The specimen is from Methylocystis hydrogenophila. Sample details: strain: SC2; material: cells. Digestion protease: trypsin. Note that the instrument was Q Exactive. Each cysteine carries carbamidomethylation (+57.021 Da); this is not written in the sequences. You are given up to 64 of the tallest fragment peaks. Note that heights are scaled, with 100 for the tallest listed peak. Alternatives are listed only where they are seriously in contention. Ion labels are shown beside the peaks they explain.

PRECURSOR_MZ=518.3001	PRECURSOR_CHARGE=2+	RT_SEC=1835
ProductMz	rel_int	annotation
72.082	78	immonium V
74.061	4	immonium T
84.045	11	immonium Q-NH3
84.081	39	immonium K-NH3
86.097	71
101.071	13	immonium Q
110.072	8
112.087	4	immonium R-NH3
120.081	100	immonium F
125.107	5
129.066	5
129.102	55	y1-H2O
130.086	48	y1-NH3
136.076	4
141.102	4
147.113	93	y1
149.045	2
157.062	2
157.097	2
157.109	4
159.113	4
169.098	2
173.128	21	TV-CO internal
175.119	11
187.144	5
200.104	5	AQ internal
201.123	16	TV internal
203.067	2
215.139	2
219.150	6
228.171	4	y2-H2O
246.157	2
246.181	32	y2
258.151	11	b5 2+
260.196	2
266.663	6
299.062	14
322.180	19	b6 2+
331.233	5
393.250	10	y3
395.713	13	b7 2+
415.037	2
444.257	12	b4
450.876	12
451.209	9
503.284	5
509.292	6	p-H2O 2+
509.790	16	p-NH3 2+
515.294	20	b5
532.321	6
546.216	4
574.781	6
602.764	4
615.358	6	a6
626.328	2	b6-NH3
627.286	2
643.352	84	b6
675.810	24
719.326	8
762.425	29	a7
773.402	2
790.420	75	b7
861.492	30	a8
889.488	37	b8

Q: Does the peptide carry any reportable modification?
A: None to report.

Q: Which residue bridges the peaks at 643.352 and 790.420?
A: Delta = 147.068; match: phenylalanine (F) (residue mass 147.068).

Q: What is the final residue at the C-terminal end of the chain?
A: Lysine, symbol K.

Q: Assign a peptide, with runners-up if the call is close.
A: RSTVAQFVK
Confidence: 0.99
Competing matches: none